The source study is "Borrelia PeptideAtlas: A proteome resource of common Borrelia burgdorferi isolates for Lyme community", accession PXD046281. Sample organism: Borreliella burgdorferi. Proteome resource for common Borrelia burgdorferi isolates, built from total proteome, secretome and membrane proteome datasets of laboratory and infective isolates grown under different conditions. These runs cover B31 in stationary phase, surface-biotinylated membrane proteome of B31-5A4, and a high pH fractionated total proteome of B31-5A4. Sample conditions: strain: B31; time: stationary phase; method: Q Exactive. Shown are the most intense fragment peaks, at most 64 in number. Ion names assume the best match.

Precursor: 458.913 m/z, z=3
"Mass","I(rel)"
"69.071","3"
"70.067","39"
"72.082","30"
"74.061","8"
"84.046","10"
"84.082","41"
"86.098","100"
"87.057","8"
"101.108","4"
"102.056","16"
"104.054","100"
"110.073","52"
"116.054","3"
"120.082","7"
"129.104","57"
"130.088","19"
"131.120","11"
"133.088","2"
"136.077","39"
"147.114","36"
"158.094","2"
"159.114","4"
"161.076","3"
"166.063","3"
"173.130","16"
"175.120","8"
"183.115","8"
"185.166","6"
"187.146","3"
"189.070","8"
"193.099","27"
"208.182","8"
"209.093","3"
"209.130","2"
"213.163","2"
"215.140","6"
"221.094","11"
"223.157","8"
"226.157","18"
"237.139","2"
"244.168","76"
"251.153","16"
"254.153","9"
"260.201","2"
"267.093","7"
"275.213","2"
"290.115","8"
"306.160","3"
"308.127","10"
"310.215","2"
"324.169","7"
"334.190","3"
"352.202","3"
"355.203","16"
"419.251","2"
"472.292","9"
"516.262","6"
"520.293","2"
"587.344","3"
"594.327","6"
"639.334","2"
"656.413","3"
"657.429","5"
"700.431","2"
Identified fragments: none made
Likeliest peptide: no reliable match